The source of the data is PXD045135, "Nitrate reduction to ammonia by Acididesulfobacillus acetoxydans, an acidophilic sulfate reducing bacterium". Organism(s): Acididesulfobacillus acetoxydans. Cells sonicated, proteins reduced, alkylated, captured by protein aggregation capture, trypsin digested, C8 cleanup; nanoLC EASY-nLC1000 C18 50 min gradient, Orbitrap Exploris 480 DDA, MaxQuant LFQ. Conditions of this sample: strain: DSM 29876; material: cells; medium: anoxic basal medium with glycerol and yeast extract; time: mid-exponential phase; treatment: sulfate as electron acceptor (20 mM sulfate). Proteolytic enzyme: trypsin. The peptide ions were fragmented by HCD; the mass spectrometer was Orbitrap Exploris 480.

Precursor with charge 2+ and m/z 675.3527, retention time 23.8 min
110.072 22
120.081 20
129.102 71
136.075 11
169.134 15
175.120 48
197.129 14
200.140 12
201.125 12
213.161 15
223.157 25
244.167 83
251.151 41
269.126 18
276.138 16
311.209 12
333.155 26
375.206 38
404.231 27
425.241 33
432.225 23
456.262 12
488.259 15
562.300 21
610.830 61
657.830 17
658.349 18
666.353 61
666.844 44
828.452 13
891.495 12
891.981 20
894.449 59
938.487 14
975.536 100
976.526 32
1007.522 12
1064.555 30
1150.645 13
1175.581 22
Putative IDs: {"ERGIPFQFAER": "secure"}
PTMs: none | Molecular formula: C61H92N18O17 | Matched intensity: 39% | Cleavages seen: 7 of 10 | Source protein: 23S rRNA (Guanosine-2'-O-)-methyltransferase RlmB (DEACI_0724, A0A8S0Y1X7) | Residues the ladder does not order: P5-Q7, A9-E10
Annotation: 120.081 (imm F), 175.120 (y1), 269.126 (b2-NH3), 375.206 (y3), 456.262 (b4), 488.259 (b8^2+), 610.830 (y10^2+), 666.353 (precursor-H2O^2+), 666.844 (precursor-NH3^2+), 828.452 (b7), 894.449 (y7), 1007.522 (y8), 1064.555 (y9), 1175.581 (b10)